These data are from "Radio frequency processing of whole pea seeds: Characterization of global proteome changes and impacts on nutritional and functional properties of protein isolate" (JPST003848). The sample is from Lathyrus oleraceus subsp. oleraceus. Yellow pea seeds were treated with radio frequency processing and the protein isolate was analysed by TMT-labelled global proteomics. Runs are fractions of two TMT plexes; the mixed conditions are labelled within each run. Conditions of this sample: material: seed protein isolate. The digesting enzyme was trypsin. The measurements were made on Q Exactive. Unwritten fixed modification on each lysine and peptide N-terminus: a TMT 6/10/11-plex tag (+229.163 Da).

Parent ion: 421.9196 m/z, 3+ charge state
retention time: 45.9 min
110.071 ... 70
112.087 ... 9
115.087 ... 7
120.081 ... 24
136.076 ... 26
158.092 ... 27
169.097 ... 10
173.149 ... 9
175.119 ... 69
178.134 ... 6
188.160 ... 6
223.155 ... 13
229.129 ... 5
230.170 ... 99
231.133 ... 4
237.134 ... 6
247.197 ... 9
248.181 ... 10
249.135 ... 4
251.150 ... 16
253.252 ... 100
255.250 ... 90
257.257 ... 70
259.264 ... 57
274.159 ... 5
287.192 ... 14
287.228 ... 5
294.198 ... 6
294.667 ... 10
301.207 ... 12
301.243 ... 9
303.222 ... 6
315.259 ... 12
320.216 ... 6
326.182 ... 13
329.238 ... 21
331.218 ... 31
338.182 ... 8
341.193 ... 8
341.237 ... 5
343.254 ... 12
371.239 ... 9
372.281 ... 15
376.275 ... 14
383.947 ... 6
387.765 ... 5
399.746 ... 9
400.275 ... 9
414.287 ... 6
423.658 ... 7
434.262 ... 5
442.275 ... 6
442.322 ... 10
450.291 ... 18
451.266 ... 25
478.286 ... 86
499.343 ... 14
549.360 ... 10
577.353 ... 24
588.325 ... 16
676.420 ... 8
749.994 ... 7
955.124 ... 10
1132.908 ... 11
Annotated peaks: 175.119 -> y1; 338.182 -> y2; 451.266 -> y3; 588.325 -> y4; 294.667 -> y4^2; 331.218 -> b1; 478.286 -> b2; 577.353 -> b3; 676.420 -> b4; 158.092 -> y1-17; 303.222 -> a1; 450.291 -> a2; 549.360 -> a3; 110.071 -> immonium H; 112.087 -> immonium R-17; 120.081 -> immonium F; 136.076 -> immonium Y; 230.170 -> cleaved tag
Peptide call: TFVVHLYR 99%
Elemental formula: C58[13C]4H95N14[15N]O13; Protein match: Eukaryotic translation initiation factor 3 subunit L (KIW84_050768, A0A9D5ACW5); Position in protein: 24-31; Measured neutral mass: 1262.737 Da; Order not fixed by the main ion series: none